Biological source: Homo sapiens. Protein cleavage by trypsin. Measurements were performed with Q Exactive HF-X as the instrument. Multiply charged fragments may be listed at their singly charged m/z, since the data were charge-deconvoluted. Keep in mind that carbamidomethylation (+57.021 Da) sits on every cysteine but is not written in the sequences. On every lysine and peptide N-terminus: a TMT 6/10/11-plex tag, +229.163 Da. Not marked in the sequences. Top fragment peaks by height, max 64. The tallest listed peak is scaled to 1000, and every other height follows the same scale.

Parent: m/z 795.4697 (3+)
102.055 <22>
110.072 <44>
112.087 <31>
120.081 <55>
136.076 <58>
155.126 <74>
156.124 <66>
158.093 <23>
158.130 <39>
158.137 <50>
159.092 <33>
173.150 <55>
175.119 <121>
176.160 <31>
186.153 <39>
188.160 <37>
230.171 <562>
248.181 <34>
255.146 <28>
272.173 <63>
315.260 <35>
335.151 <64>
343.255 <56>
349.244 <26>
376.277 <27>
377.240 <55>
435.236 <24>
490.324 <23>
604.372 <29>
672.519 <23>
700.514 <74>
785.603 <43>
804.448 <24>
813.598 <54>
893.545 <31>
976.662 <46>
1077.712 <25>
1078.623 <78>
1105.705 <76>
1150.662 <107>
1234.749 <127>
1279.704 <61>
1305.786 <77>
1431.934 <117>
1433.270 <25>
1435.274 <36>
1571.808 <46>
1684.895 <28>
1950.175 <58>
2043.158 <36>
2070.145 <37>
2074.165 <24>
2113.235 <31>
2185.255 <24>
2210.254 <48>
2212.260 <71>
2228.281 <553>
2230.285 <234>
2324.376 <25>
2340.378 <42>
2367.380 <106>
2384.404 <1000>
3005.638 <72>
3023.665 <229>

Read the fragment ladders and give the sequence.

The precursor appears at m/z 795.4697 with charge 3+; its neutral mass is 2383.387 Da.

y ions in order from the C-terminus, measured from water plus a proton (19.018):
y1 175.119: +156.101 = R
y2 272.173: +97.054 = P
y3 435.236: +163.063 = Y
y5 893.545: +458.309 = a mass that would fit K(+229.16) + T
y7 1150.662: +257.117 = a mass that would fit A + W, or E + Q
y8 1279.704: +129.042 = E
y10 1571.808: +292.104 = a mass that would fit E + Y
y11 1684.895: +113.087 = L/I
The gap from the last y ion to the whole peptide (MH+) is 699.50, which corresponds to a mass that would fit K(+229.16) + L/I, after taking off the terminal +229.16

The b ladder begins at 1.007 (a proton) and is read from the N-terminus:
b1 343.255: +342.248 = L/I with the terminal +229.16
b2 700.514: +357.259 = K(+229.16)
b3 813.598: +113.084 = L/I
b4 976.662: +163.064 = Y
b5 1105.705: +129.043 = E
b6 1234.749: +129.044 = E
b7 1305.786: +71.037 = A
b? 1950.175: +644.389 = a gap (residues unknown)
b? 2113.235: +163.060 = Y
From: last b ion; to: whole peptide (MH+ - H2O); difference: 253.15 = a mass that would fit P + R

From b 1305.786, y 893.545 and the neutral mass: 186.07 = W

That gives LKLYEEAW<458.309>YPR; these steps do not settle the rest. Read L as L or I.

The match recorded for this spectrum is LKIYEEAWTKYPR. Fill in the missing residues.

458.309: TK[TMT6plex], 458.306 by calculation
Calculated mass 2383.387 Da; observed 2383.387 Da.

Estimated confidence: confident
Matched peaks: 175.119 [y1], 272.173 [y2], 435.236 [y3], 893.545 [y5], 1150.662 [y7], 1279.704 [y8], 1571.808 [y10], 1684.895 [y11], 343.255 [b1], 700.514 [b2], 813.598 [b3], 976.662 [b4], 1105.705 [b5], 1234.749 [b6], 1305.786 [b7], 1950.175 [b10], 2113.235 [b11], 158.093 [y1-NH3], 255.146 [y2-NH3], 315.260 [a1], 672.519 [a2], 785.603 [a3], 1077.712 [a5], 2384.404 [precursor], 102.055 [Imm-E], 112.087 [Imm-R-NH3], 136.076 [Imm-Y], 159.092 [Imm-W], 230.171 [cleaved tag]